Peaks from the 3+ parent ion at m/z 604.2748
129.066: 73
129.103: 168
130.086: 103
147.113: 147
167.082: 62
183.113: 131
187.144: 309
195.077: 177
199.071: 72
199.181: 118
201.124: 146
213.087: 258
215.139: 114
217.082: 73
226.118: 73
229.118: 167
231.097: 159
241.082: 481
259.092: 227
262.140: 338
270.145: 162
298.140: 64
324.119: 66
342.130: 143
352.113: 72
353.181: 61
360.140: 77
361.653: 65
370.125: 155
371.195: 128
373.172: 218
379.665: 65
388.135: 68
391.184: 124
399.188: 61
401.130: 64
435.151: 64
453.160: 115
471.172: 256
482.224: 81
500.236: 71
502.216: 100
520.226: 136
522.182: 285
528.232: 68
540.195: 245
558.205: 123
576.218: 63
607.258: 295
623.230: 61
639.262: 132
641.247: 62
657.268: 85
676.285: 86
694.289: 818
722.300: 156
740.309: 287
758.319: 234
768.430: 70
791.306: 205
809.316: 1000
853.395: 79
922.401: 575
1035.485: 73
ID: EEETSVTILDSSEEDK [high]
Error: +1.2 ppm; Share of listed intensity explained: 68%; Protein: Sperm surface protein Sp17 (SPA17, Q15506); Protein positions: 96-111; Order taken from the database: T4-S5, V6-T7
Marked peaks:
129.066: 73 <none>
129.103: 168 <y1-H2O>
130.086: 103 <y1-NH3>
147.113: 147 <y1>
167.082: 62 <none>
183.113: 131 <VT-H2O internal>
187.144: 309 <TI-CO internal>
195.077: 177 <none>
199.071: 72 <SE-H2O internal>
199.181: 118 <none>
201.124: 146 <VT internal>
213.087: 258 <none>
215.139: 114 <TI internal>
217.082: 73 <SE internal>
226.118: 73 <none>
229.118: 167 <LD internal>
231.097: 159 <a2>
241.082: 481 <b2-H2O>
259.092: 227 <b2>
262.140: 338 <y2>
270.145: 162 <none>
298.140: 64 <none>
324.119: 66 <none>
342.130: 143 <none>
352.113: 72 <none>
353.181: 61 <none>
360.140: 77 <a3>
361.653: 65 <none>
370.125: 155 <b3-H2O>
371.195: 128 <none>
373.172: 218 <y3-H2O>
379.665: 65 <none>
388.135: 68 <b3>
391.184: 124 <y3>
399.188: 61 <none>
401.130: 64 <none>
435.151: 64 <none>
453.160: 115 <none>
471.172: 256 <b4-H2O>
482.224: 81 <none>
500.236: 71 <none>
502.216: 100 <y4-H2O>
520.226: 136 <y4>
522.182: 285 <none>
528.232: 68 <none>
540.195: 245 <none>
558.205: 123 <b5-H2O>
576.218: 63 <b5>
607.258: 295 <y5>
623.230: 61 <none>
639.262: 132 <none>
641.247: 62 <none>
657.268: 85 <b6-H2O>
676.285: 86 <y6-H2O>
694.289: 818 <y6>
722.300: 156 <none>
740.309: 287 <none>
758.319: 234 <b7-H2O>
768.430: 70 <none>
791.306: 205 <y7-H2O>
809.316: 1000 <y7>
853.395: 79 <none>
922.401: 575 <y8>
1035.485: 73 <y9>

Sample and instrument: The sample analysed here came from Homo sapiens. The peptides result from digestion with trypsin. Spectra were acquired by HCD fragmentation.